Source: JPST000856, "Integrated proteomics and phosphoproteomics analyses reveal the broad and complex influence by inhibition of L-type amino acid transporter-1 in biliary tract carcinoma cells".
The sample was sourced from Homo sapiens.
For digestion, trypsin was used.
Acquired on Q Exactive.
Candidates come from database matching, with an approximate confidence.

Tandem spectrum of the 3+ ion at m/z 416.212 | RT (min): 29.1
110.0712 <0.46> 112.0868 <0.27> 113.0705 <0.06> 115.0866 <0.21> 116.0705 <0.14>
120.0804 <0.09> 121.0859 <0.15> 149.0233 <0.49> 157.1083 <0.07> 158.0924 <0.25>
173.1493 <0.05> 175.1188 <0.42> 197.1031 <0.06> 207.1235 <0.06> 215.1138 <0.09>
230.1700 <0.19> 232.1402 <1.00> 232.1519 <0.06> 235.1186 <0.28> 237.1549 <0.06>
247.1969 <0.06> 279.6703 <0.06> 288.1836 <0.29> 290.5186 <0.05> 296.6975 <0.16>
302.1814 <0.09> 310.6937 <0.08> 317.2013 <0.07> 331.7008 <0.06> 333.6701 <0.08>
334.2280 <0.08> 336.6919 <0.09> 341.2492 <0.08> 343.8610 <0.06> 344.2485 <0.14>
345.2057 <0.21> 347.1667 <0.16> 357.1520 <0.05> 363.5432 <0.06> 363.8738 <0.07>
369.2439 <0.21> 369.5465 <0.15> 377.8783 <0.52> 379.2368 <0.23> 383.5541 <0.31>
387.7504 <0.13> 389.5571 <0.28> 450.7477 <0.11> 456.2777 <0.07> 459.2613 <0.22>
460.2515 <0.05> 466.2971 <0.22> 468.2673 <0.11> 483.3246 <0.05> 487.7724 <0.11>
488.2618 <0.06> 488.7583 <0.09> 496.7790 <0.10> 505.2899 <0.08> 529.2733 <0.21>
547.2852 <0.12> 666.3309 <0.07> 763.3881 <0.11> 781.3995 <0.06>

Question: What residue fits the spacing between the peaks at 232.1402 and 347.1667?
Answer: The gap comes to 115.0265. The residue that fits is aspartate (D), residue mass 115.0269.

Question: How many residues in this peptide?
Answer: Its length is 8 residues.

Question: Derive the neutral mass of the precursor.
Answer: From (m/z − 1.00728) × 3 we get 1245.614 Da.

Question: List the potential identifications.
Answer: {"(+229.16)-RPHS(+79.97)IDGR": "99%"}

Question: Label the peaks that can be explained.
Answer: 232.14 (y2) | 110.07 (imm H) | 175.12 (y1) | 383.55 (p-H3PO4+++) | 235.12 (internal PH) | 112.09 (imm R-NH3) | 158.09 (y1-NH3) | 459.26 (b6-H3PO4++) | 466.30 (b2-NH3) | 529.27 (y5-H3PO4) | 345.21 (b4-H3PO4++) | 230.17 (tag ion) | 347.17 (y3) | 763.39 (y7-H3PO4) | 487.77 (b7-H3PO4++) | 302.18 (b3-NH3++) | 215.11 (y2-NH3) | 310.69 (b3++) | 333.67 (y6-H3PO4++) | 157.11 (y1-H2O) | 666.33 (y6-H3PO4) | 207.12 (internal PH-CO) | 483.32 (b2) | 460.25 (y4)

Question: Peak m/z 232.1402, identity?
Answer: Peak at m/z 232.1402, assigned y2: the last 2 residues (GR), charge 1+.